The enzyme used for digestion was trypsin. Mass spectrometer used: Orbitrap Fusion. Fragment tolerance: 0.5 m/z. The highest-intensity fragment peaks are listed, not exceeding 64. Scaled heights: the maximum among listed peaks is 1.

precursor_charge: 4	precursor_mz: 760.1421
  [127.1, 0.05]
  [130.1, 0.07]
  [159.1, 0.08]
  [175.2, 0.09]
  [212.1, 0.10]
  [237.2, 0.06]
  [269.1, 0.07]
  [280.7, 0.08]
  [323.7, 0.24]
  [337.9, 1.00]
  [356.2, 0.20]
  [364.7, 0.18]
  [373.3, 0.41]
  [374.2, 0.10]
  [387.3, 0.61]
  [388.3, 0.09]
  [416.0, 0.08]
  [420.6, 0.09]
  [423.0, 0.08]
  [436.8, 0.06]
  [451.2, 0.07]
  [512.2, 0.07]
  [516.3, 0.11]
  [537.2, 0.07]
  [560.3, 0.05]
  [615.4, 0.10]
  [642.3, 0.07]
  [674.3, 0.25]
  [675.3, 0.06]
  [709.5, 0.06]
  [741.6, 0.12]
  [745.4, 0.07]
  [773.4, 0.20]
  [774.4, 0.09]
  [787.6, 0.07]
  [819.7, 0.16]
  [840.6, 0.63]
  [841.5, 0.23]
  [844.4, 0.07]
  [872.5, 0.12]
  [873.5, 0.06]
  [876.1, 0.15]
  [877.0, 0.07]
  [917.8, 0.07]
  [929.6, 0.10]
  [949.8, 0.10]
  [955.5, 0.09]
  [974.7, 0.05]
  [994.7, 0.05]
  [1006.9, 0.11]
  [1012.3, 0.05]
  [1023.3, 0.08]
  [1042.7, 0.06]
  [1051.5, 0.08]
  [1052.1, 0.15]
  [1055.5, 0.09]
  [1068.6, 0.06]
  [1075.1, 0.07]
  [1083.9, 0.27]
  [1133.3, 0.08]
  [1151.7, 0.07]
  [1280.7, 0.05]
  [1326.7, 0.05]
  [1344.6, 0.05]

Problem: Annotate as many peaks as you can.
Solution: y1 at 175.2; y3 at 387.3; y4 at 516.3; y5 at 615.4; y7 at 840.6; y8 at 955.5; y9 at 1068.6; y11 at 1344.6; y12^2 at 741.6; y14^2 at 819.7; y15^2 at 876.1; y16^2 at 949.8; y17^2 at 1006.9; y18^2 at 1055.5; y19^2 at 1083.9; y20^2 at 1133.3; b2 at 237.2; b4 at 560.3; b4^2 at 280.7; b5 at 674.3; b5^2 at 337.9; b6 at 773.4; b7 at 872.5; b7^2 at 436.8; b8 at 929.6; y9-NH3 at 1051.5; b3-H2O at 356.2; a6 at 745.4; imm W at 159.1; y3+i at 388.3; b5+i at 675.3; b6+i at 774.4; y7+i at 841.5; b7+i at 873.5

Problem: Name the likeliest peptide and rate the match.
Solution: HVHWNVVGPNFIGVHEM(+15.99)IDPQVELVR 0.99

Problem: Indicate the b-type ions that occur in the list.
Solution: b2, b4, b5, b6, b7 and b8.